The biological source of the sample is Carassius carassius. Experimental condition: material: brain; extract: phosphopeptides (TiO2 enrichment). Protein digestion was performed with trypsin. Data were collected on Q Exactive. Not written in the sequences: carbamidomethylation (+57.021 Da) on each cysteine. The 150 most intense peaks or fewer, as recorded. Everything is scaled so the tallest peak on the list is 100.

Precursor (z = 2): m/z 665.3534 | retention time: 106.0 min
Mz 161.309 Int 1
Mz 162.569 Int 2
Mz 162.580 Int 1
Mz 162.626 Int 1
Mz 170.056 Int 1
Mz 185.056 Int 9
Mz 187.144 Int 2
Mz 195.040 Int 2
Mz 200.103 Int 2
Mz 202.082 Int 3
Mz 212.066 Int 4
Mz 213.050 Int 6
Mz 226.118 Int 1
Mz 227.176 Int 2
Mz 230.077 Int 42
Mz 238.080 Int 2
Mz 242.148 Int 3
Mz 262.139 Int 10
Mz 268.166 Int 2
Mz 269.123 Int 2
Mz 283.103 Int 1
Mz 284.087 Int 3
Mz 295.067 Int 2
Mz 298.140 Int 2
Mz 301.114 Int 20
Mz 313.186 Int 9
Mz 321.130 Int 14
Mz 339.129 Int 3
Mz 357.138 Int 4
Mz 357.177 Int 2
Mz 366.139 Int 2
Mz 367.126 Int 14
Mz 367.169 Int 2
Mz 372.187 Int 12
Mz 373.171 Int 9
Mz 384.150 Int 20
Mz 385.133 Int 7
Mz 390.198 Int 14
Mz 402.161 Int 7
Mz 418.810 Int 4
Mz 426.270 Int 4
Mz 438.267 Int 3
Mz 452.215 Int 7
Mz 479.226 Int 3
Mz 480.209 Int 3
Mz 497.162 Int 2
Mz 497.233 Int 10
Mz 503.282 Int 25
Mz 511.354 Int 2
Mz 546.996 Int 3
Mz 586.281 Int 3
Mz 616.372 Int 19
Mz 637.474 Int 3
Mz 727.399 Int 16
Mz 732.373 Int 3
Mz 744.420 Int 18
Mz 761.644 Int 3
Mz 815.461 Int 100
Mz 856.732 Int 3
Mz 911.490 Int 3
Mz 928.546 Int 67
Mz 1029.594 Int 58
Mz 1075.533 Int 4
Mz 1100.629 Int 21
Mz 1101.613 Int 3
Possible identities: {"DNATLAQLLQDK": "99%"}
Formula: C56H96N16O21 | Theoretical neutral mass: 1328.6936 Da | Error: -1.0 ppm | Matched intensity: 81% | Backbone bonds with an ion: 9 of 11 | Stretches of unproven order: D1-N2, D11-K12
Fragment assignments:
| m/z | ion |
|---|---|
| 815.46 | y7 |
| 928.55 | y8 |
| 1029.59 | y9 |
| 230.08 | b2 |
| 503.28 | y4 |
| 1100.63 | y10 |
| 384.15 | b4-18 |
| 301.11 | b3 |
| 616.37 | y5 |
| 744.42 | y6 |
| 727.40 | y6-17 |
| 390.20 | y3 |
| 372.19 | y3-18 |
| 262.14 | y2 |
| 497.23 | b5-18 |
| 313.19 | internal LAQ |
| 373.17 | y3-17 |
| 402.16 | b4 |
| 385.13 | b4-17 |
| 213.05 | b2-17 |
| 212.07 | b2-18 |
| 426.27 | internal LAQL |
| 284.09 | b3-17 |
| 202.08 | a2 |
| 586.28 | b6 |
| 242.15 | internal QL |
| 357.18 | internal LQD |
| 200.10 | internal AQ |
| 227.18 | internal LL |
| 283.10 | b3-18 |